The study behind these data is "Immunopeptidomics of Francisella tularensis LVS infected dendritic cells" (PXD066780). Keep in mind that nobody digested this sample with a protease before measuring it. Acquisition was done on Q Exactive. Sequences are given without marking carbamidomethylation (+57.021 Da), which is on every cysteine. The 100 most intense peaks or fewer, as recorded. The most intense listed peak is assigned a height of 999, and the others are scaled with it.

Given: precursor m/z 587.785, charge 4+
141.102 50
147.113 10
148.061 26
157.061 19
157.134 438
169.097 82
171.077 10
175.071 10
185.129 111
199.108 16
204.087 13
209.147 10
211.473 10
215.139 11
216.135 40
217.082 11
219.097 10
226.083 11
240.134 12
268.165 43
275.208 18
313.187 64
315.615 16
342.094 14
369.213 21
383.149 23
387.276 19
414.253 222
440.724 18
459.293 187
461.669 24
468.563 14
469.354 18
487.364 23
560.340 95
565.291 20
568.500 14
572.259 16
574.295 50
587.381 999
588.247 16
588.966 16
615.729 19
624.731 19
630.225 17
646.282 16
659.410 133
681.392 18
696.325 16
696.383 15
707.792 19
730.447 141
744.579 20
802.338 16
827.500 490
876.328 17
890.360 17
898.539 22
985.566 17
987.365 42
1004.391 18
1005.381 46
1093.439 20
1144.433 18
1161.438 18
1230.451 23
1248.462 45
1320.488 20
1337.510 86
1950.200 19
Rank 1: AIEDDSGRETDSSSAPAVTPSKK (90%)
Modified residues: none
Calculated mass: 2347.1139 Da
Cleavages seen: 10 of 22
From protein: Ubiquitin carboxyl-terminal hydrolase 14 (Usp14, Q9JMA1)
Protein's organism: Mus musculus
Observed mass: 2347.111 Da
Order not fixed by the main ion series: A1-I2, E3-S13, P20-S21
Identified fragments: AP-CO internal at 141.10 | y_1 at 147.11 | SS-H2O internal at 157.06 | a_2 at 157.13 | AP internal at 169.10 | SS internal at 175.07 | b_2 at 185.13 | TP internal at 199.11 | SK internal at 216.14 | TD internal at 217.08 | APA internal at 240.13 | PAV internal at 268.17 | y_2 at 275.21 | PSK internal at 313.19 | PAVT internal at 369.21 | y_8^2 at 414.25 | y_4 at 459.29 | y_5 at 560.34 | y_6 at 659.41 | y_7 at 730.45 | y_8 at 827.50 | y_9 at 898.54 | y_10 at 985.57